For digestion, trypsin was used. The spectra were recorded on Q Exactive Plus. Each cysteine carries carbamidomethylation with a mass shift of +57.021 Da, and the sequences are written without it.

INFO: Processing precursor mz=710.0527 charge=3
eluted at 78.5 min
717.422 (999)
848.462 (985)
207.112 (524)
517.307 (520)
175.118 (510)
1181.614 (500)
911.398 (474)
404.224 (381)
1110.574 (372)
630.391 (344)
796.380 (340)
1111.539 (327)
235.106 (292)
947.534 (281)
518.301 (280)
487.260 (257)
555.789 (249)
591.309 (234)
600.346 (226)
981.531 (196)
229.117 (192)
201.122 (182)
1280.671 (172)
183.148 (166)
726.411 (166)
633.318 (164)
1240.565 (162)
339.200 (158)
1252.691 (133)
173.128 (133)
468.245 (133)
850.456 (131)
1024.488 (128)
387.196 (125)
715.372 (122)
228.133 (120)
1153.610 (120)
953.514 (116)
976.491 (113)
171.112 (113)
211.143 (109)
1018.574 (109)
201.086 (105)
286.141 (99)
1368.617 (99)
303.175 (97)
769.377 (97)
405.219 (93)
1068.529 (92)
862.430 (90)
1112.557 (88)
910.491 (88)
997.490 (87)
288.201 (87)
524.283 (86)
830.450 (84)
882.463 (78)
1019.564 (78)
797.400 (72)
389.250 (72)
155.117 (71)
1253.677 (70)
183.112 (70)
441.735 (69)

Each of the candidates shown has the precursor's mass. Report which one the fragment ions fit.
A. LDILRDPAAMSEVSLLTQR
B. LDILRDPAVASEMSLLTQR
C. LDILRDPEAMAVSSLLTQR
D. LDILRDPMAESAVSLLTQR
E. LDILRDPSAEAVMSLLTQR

E = LDILRDPSAEAVMSLLTQR. Matching the b and y ions to the spectrum gives 8 for A, 10 for B, 8 for C, 8 for D and 18 for E.

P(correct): 99%
Labelled peaks:
171.11  AV internal
175.12  y1
201.09  AE internal
201.12  a2
229.12  b2
303.18  y2
387.20  y3-NH3
404.22  y3
517.31  y4
555.79  b10++
591.31  b11++
630.39  y5
717.42  y6
726.41  b6
830.45  y7-H2O
848.46  y7
910.49  b8
947.53  y8
981.53  b9
1018.57  y9
1110.57  b10
1153.61  a11
1181.61  b11
1252.69  a12
1280.67  b12